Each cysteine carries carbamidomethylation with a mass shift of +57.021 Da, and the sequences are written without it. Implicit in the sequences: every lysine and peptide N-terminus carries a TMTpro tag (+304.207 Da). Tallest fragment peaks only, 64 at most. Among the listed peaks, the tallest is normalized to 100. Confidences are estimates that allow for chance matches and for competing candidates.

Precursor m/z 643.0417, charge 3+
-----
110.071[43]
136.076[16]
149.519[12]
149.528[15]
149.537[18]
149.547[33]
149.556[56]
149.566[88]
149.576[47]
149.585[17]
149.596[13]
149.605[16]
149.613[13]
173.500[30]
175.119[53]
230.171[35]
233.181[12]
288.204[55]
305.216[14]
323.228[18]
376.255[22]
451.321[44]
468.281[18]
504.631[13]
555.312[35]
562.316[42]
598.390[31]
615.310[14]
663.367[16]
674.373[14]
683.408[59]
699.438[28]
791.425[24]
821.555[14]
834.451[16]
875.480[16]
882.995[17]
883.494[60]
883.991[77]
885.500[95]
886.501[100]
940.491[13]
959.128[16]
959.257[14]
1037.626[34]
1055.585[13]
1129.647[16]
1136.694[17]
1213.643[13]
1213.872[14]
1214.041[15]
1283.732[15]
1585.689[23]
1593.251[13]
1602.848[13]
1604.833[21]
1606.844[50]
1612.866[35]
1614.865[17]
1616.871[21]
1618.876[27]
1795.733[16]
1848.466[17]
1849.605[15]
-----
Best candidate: AADTQVSETLKR - 99%
Elemental formula: C70[13C]14H145N19[15N]4O27; Precursor mass error: +0.1 ppm; Share of listed intensity explained: 16%; Bond coverage: 7 of 11; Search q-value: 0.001; Protein match: Stalled ribosome sensor GCN1 (Gcn1, E9PVA8); Location: 2-13; Measured neutral mass: 1926.103 Da
Peak assignments: 175.119 -> y1, 821.555 -> y4, 1037.626 -> y6, 1136.694 -> y7, 683.408 -> y9²⁺, 376.255 -> b1, 562.316 -> b3, 663.367 -> b4, 791.425 -> b5, 305.216 -> cleaved tag

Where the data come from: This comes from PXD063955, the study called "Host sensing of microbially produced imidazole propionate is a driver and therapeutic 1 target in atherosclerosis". The biological source of the sample is Mus musculus. Peptides were produced with trypsin as the protease. Mass spectrometer: Orbitrap Fusion. Fragmentation method: HCD.